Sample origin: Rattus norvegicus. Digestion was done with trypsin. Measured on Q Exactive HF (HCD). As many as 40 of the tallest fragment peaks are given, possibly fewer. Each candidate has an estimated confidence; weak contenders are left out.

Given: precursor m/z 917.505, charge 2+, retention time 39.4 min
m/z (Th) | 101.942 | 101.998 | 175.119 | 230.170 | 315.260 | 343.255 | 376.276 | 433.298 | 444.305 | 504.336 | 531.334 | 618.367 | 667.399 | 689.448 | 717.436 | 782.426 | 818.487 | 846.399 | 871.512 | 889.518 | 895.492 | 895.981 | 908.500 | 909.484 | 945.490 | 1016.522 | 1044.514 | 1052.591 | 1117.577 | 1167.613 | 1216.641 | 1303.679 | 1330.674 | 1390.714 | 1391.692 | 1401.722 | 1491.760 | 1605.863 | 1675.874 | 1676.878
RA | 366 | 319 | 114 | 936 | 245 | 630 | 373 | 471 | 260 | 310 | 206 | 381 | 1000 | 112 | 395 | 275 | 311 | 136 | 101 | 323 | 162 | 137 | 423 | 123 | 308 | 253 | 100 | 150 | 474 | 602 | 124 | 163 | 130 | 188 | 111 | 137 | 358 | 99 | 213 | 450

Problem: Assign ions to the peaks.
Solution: y4 667.399, cleaved tag 230.170, b1 343.255, b9 1167.613, y8 1117.577, y2 433.298, parent-H2O(2+) 908.500, b5 717.436, b4 618.367, y1 376.276, y12 1491.760, b7 889.518, b6 818.487, y3 504.336, y6 945.490, y5 782.426, b2 444.305, y7 1016.522, a1 315.260, b3 531.334, y11 1390.714, y10 1303.679, b8 1052.591, b11 1401.722, b10 1330.674, y9 1216.641, b7-H2O 871.512

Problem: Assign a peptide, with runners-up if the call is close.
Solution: [+229.1629]-LTSSVTAYDYAGK[+229.1629] (very strong)

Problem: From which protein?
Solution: Cytochrome c oxidase subunit 7A2-like, mitochondrial (Cox7a2l_predicted, A6H9M3), residues 90 to 102 (shared; other genes: 1).

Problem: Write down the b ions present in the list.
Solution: b1, b2, b3, b4, b5, b6, b7, b8, b9, b10 and b11.

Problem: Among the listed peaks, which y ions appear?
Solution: y1, y2, y3, y4, y5, y6, y7, y8, y9, y10, y11 and y12.

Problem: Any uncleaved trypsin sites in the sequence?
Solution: There are none.